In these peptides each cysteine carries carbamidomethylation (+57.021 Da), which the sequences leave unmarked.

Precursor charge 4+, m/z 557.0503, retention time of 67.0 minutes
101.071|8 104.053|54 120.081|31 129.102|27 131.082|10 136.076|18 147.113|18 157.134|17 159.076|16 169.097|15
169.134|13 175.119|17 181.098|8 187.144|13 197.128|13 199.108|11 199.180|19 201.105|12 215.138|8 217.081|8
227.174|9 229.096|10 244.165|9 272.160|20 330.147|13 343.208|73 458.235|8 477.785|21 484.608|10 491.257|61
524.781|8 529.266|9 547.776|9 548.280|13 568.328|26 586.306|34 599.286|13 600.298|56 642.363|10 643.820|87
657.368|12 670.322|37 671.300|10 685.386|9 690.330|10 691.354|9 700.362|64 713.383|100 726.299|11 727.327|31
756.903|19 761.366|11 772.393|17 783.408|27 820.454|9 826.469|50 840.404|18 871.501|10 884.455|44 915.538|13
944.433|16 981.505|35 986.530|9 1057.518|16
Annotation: {"175.119": "y1 +R", "343.208": "y3 +PA", "458.235": "y4 +D", "657.368": "y6 +KA", "772.393": "y7 +D", "986.530": "y9 +TI", "586.306": "y11++ +GQ", "643.820": "y12++ +D", "700.362": "y13++ +L", "756.903": "y14++ +L", "600.298": "b6", "713.383": "b7 +I", "826.469": "b8 +L", "691.354": "y13-H2O++", "199.108": "b4-NH3++", "981.505": "b19-H2O++", "685.386": "a7", "169.097": "internal PA", "187.144": "internal TI-CO", "197.128": "internal TI-H2O", "199.180": "internal IL-CO", "215.138": "internal TI", "227.174": "internal IL", "101.071": "immonium Q"}
Candidates, best first:
* KPTSGEILLDGQTIDKADPAR (prob. 99%)
Theoretical neutral mass: 2224.1699 Da
Mass error: +1.0 ppm
Cleavages seen: 11 of 20
Stretches of unproven order: K1-E6, G11-Q12, T13-I14, K16-A17, P19-A20
Further peaks fit a co-eluting peptide: MPTLAAM(+15.99)AYK, charge 2, m/z 556.78; its peaks: y1 147.113, b3 330.147, y5 599.286, y6 670.322, y7 783.408, y8 884.455

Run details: The digesting enzyme was trypsin. The fragmentation method was HCD, and the measurements were made on Orbitrap Exploris 480.